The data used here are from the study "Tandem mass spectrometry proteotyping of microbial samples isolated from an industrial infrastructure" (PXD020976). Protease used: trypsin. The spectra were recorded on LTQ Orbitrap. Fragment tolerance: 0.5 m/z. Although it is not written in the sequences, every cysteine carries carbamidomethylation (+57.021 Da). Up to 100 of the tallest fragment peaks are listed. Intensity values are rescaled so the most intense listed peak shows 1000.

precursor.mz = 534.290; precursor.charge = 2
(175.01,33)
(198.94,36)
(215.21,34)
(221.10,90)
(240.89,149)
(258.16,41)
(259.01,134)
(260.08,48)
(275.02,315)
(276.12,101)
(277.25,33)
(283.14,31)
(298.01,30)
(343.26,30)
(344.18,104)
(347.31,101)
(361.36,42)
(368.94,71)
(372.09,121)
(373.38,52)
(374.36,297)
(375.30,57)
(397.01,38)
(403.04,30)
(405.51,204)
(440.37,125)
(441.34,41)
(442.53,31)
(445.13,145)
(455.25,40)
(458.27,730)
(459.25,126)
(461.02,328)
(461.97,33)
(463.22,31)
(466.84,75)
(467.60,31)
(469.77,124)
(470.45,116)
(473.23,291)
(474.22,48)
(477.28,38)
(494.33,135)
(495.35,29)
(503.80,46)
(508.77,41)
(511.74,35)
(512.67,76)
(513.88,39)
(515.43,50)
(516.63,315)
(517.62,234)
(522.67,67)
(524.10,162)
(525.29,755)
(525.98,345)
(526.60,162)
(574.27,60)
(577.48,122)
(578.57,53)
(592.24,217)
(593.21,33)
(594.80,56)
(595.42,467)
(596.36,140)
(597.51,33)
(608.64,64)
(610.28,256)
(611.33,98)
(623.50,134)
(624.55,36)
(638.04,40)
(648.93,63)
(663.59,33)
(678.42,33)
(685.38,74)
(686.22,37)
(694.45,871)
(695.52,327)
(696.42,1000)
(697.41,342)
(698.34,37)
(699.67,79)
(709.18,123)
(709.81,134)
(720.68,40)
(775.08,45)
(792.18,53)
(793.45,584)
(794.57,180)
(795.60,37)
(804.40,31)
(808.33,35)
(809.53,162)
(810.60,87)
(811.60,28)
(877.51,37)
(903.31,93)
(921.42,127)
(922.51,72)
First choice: [Acetyl]-SEITHPTIK
Estimated probability: 0.99
Modifications: acetylation on the N-terminus
Molecular formula: C47H78N12O16
Explained intensity: 43%
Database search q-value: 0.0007
Protein: Spermidine synthase (LEL_08421, A0A168DHY8)
Residues: 2-10
Precursor neutral mass: 1066.565 Da
Order taken from the database: none
Peak labels: 361.36 [y3]; 458.27 [y4]; 595.42 [y5]; 696.42 [y6]; 809.53 [y7]; 405.51 [y7++]; 469.77 [y8++]; 259.01 [b2]; 372.09 [b3]; 473.23 [b4]; 610.28 [b5]; 808.33 [b7]; 921.42 [b8]; 343.26 [y3-H2O]; 678.42 [y6-H2O]; 455.25 [b4-H2O]; 592.24 [b5-H2O]; 344.18 [a3 or y3-NH3]; 525.29 [precursor-H2O++]; 459.25 [y4 isotope]; 474.22 [b4 isotope]; 593.21 [b5-H2O isotope]; 596.36 [y5 isotope]; 611.33 [b5 isotope]; 697.41 [y6 isotope]; 810.60 [y7 isotope]; 922.51 [b8 isotope]